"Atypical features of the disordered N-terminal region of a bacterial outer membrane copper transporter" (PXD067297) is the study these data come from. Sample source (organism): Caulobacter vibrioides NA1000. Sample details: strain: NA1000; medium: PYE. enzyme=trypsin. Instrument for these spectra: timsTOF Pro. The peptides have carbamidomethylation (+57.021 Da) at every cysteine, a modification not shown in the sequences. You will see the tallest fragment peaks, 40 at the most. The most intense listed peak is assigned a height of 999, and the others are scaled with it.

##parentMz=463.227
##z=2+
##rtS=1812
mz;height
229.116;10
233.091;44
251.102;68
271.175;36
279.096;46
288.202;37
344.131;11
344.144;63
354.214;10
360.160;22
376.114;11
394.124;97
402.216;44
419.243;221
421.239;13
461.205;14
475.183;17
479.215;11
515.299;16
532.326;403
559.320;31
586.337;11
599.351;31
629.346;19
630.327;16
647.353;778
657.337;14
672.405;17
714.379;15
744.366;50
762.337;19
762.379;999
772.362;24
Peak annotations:
229.116 → internal-DL
251.102 → a2
271.175 → y2-NH3
279.096 → b2
288.202 → y2
344.144 → internal-DDL
360.160 → internal-DLM
376.114 → b3-H2O
394.124 → b3
402.216 → y3-NH3
419.243 → y3
475.183 → internal-DDLM
515.299 → y4-NH3
532.326 → y4
629.346 → y5-H2O
630.327 → y5-NH3
647.353 → y5
744.366 → y6-H2O
762.379 → y6
Match: YDDLMLR (99%)
Mods: none | Calculated monoisotopic mass: 924.4375 Da | Bonds covered: 5 of 6 | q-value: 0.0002 | Taxon: Caulobacter vibrioides | Neutral mass: 924.439 Da | Cleavage: one end was not made by the enzyme